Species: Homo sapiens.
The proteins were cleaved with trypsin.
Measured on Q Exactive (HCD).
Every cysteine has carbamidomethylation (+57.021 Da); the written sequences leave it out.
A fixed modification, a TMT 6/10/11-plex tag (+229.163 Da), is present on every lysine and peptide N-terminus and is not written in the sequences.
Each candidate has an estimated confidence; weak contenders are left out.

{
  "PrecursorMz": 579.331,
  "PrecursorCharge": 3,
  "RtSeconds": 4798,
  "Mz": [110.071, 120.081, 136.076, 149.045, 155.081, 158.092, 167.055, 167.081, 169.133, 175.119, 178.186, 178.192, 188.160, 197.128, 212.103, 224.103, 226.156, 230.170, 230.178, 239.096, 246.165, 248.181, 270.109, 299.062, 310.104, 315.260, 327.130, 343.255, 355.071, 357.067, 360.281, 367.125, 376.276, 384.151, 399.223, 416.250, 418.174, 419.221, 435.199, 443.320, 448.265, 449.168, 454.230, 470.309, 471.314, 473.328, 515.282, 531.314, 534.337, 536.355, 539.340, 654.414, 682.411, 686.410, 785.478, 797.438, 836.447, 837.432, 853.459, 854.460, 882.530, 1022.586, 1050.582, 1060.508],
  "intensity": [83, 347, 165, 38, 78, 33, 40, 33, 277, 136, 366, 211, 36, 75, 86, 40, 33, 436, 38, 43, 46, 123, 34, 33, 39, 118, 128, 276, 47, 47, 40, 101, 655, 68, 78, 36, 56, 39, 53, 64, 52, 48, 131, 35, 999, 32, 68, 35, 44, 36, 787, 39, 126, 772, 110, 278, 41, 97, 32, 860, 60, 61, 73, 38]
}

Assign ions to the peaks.
m/z 376.276: y1 +K
m/z 539.340: y2 +Y
m/z 686.410: y3 +F
m/z 785.478: y4 +V
m/z 882.530: y5 +P
m/z 343.255: b1 +I
m/z 471.314: b2 +Q
m/z 682.411: b4 +PN
m/z 797.438: b5 +D
m/z 854.460: b6 +G
m/z 1050.582: b8 +PV
m/z 836.447: b6-H2O
m/z 837.432: b6-NH3
m/z 315.260: a1
m/z 443.320: a2
m/z 654.414: a4
m/z 1022.586: a8
m/z 155.081: int(GP)
m/z 169.133: int(PV-CO)
m/z 197.128: int(PV)
m/z 212.103: int(PN)
m/z 270.109: int(DGP)
m/z 327.130: int(PND)
m/z 384.151: int(PNDG)
m/z 120.081: Imm-F
m/z 136.076: Imm-Y
m/z 230.170: tag ion

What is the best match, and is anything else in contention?
IQPNDGPVFYK
Confidence in the match: 0.99

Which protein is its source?
CB1 cannabinoid receptor-interacting protein 1 (CNRIP1, Q96F85), residues 16 to 26.